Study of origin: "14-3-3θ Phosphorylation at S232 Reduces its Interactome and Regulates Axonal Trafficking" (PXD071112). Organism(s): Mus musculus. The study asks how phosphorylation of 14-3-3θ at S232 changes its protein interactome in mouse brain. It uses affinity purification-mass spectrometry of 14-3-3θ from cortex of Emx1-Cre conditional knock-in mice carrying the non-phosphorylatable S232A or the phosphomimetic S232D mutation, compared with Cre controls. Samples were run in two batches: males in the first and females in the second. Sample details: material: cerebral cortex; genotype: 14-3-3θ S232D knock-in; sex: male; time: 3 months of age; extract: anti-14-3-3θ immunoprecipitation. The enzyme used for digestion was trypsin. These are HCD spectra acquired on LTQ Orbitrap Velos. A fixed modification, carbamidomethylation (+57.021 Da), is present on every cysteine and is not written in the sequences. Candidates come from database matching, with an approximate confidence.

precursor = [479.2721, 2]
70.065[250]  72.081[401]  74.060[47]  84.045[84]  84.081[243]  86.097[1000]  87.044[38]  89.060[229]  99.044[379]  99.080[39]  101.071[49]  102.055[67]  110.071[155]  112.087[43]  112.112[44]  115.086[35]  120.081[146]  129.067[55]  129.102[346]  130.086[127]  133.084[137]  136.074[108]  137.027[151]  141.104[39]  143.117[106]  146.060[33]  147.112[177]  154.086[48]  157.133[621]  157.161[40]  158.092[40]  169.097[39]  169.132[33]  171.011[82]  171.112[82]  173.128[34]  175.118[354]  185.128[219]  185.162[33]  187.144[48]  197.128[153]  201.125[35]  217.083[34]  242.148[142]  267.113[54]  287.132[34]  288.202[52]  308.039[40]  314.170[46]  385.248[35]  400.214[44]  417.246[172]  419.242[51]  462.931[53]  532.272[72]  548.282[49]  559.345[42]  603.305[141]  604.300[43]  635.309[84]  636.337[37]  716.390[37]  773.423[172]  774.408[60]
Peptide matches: {"ALGLADLER": 0.99}
Modified residues: none; Elemental formula: C41H72N12O14; Theoretical neutral mass: 956.5291 Da; Cleavages seen: 6 of 8; Precursor neutral mass: 956.530 Da
Matched peaks: immonium L/I 86.10, a2 157.13, y1 175.12, b2 185.13, y3 417.25, y7 773.42, b3 242.15, y5 603.31, immonium E-H2O 84.05, y4 532.27, immonium E 102.06, y3-NH3 400.21, immonium R-NH3 112.09, y1-NH3 158.09, y6 716.39, y2-NH3 287.13